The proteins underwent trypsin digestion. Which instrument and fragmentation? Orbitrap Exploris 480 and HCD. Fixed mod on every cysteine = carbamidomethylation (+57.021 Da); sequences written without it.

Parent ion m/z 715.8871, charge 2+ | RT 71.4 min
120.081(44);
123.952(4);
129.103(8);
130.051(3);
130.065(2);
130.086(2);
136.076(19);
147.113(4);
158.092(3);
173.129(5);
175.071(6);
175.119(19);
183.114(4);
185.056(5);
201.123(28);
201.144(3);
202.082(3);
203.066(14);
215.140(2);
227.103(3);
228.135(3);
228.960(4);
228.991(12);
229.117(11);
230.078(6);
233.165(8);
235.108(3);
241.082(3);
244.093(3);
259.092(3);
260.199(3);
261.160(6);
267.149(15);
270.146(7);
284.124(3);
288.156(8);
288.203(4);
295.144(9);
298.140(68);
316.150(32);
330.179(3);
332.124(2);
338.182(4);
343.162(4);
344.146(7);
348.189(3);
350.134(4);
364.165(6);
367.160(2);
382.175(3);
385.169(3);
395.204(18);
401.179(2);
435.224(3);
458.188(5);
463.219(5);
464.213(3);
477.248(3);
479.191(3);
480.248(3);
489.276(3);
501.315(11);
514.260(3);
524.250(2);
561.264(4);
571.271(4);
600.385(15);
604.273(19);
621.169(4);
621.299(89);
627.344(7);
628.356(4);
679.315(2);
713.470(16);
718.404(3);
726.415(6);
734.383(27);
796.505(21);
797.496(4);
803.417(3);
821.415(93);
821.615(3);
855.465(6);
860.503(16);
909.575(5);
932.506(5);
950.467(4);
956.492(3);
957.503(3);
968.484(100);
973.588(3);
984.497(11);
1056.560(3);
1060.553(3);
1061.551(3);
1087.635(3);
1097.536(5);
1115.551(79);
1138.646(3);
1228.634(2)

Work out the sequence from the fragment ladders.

Neutral precursor mass: 1429.760 Da, from m/z 715.8871 at charge 2+.

y series from the C-terminal end, starting value H2O + H+ (19.018):
y1 175.119: +156.101 = R
y2 288.203: +113.084 = L/I
y4 501.315: +213.112 = perhaps G + R, or N + V (order unknown)
y5 600.385: +99.070 = V
y6 713.470: +113.085 = L/I
y7 860.503: +147.033 = M(+15.99)
y8 973.588: +113.085 = L/I
y9 1087.635: +114.047 = N
The last y ion falls 343.13 short of MH+, which corresponds to a gap, left open

b series, N-terminal end first, starting from the mass of a proton (1.007):
b2 229.117: +228.110 = perhaps D + L/I, or E + V, or M + P (order unknown)
b3 344.146: +115.029 = D
b4 458.188: +114.042 = N
b5 571.271: +113.083 = L/I

That gives <gap 228.110>DNLM[+15.9949]LV<gap 213.112>LR; these steps do not settle the rest. Leu and Ile weigh the same, so both are written L.

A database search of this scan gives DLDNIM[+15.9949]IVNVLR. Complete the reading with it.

Gap 228.110 -> DL (228.111)
Gap 213.112 -> NV (213.111)
Its calculated mass is 1429.760 Da, and the precursor gives 1429.760.

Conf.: confident, 99%
Assigned peaks: 158.092 y1-NH3 | 175.119 y1 | 201.123 a2 | 229.117 b2 | 288.203 y2 | 316.150 a3 | 344.146 b3 | 458.188 b4 | 501.315 y4 | 571.271 b5 | 600.385 y5 | 713.470 y6 | 796.505 y7-CH4SO | 860.503 y7 | 973.588 y8 | 1087.635 y9